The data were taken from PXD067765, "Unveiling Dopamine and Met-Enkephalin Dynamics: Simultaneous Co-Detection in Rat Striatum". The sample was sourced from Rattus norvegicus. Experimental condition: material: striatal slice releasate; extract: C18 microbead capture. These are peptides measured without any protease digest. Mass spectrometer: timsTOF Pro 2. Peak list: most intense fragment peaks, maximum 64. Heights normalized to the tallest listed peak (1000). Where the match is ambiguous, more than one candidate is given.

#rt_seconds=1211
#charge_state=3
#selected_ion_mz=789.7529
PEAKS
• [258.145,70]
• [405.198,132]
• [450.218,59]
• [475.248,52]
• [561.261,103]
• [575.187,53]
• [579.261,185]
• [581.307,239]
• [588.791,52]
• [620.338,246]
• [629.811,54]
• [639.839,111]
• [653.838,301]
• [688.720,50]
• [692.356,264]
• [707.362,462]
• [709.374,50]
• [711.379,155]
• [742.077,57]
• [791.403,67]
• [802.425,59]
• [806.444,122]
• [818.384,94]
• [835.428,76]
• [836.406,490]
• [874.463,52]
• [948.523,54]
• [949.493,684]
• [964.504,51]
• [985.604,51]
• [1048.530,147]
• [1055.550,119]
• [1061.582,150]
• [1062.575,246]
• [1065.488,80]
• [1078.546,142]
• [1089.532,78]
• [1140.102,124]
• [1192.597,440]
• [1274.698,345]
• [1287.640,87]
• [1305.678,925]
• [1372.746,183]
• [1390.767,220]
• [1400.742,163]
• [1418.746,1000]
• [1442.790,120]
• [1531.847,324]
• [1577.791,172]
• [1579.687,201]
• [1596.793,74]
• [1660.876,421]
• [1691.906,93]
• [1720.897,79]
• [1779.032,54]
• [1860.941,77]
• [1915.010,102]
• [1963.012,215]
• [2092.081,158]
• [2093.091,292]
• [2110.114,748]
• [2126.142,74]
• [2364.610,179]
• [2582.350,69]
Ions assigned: [(258.145, "y3+"), (405.198, "y4+"), (620.338, "y6+"), (707.362, "y7+"), (836.406, "y8+"), (949.493, "y9+"), (475.248, "y9++"), (1062.575, "y10+"), (2126.142, "y19+"), (709.374, "y19+++"), (835.428, "b8+"), (948.523, "b9+"), (1192.597, "b11+"), (1305.678, "b12+"), (1418.746, "b13+"), (1531.847, "b14+"), (1660.876, "b15+"), (874.463, "b16++"), (1963.012, "b18+"), (2110.114, "b19+"), (1055.550, "b19++"), (818.384, "b8-NH3+"), (1287.640, "b12-H2O+"), (1400.742, "b13-H2O+"), (2092.081, "b19-H2O+"), (2093.091, "b19-NH3+"), (1390.767, "a13+")]
Possible peptides: {"GSPQSKHLIEDLIIESSKFPAA": "99%"}
Formula: C106H171N27O34
Matched intensity: 64%
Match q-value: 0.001
Neutral mass: 2366.237 Da
Order taken from the database: G1-P3, Q4-L8, E10-D11, S17-K18, P20-A22